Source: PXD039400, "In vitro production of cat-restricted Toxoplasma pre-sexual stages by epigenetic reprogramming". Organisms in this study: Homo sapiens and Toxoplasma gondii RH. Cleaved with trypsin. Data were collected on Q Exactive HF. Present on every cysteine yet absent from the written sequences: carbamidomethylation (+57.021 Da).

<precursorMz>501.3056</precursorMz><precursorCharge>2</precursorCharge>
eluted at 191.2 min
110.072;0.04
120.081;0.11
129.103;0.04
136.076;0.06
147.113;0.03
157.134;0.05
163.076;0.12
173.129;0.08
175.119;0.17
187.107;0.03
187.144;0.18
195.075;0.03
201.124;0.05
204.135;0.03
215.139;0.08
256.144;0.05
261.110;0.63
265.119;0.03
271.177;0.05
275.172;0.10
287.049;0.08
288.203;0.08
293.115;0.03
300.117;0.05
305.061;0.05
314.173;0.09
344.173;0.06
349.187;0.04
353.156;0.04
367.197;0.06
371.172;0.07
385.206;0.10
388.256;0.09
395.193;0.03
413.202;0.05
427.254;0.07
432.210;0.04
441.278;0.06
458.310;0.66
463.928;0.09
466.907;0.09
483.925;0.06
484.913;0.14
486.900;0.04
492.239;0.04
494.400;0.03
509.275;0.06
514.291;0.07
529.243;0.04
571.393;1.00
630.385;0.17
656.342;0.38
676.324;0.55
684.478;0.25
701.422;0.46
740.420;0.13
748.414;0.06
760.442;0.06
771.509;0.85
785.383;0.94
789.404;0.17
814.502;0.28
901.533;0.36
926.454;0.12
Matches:
1. ETSILGLLR (99%)
Modified residues: none
Formula: C44H80N12O14
Bonds covered: 6 of 8
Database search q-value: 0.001
From protein: Putative ribonuclease ZC3H12D (BN1205_080690, B9QEM9)
Position in protein: 1125-1133
Organism: Toxoplasma gondii
Order not shown by the fragments: E1-T2, G6-L7
Fragment matches:
110.072;0.04 <none>
120.081;0.11 <none>
129.103;0.04 <none>
136.076;0.06 <none>
147.113;0.03 <none>
157.134;0.05 <none>
163.076;0.12 <none>
173.129;0.08 <none>
175.119;0.17 <y1>
187.107;0.03 <none>
187.144;0.18 <none>
195.075;0.03 <none>
201.124;0.05 <none>
204.135;0.03 <none>
215.139;0.08 <none>
256.144;0.05 <none>
261.110;0.63 <none>
265.119;0.03 <none>
271.177;0.05 <y2-NH3>
275.172;0.10 <none>
287.049;0.08 <none>
288.203;0.08 <y2>
293.115;0.03 <none>
300.117;0.05 <b3-H2O>
305.061;0.05 <none>
314.173;0.09 <none>
344.173;0.06 <none>
349.187;0.04 <none>
353.156;0.04 <none>
367.197;0.06 <none>
371.172;0.07 <none>
385.206;0.10 <none>
388.256;0.09 <none>
395.193;0.03 <none>
413.202;0.05 <b4-H2O>
427.254;0.07 <none>
432.210;0.04 <none>
441.278;0.06 <y4-NH3>
458.310;0.66 <y4>
463.928;0.09 <none>
466.907;0.09 <none>
483.925;0.06 <none>
484.913;0.14 <none>
486.900;0.04 <none>
492.239;0.04 <none>
494.400;0.03 <none>
509.275;0.06 <none>
514.291;0.07 <none>
529.243;0.04 <none>
571.393;1.00 <y5>
630.385;0.17 <none>
656.342;0.38 <none>
676.324;0.55 <none>
684.478;0.25 <y6>
701.422;0.46 <none>
740.420;0.13 <none>
748.414;0.06 <none>
760.442;0.06 <none>
771.509;0.85 <y7>
785.383;0.94 <none>
789.404;0.17 <none>
814.502;0.28 <none>
901.533;0.36 <none>
926.454;0.12 <none>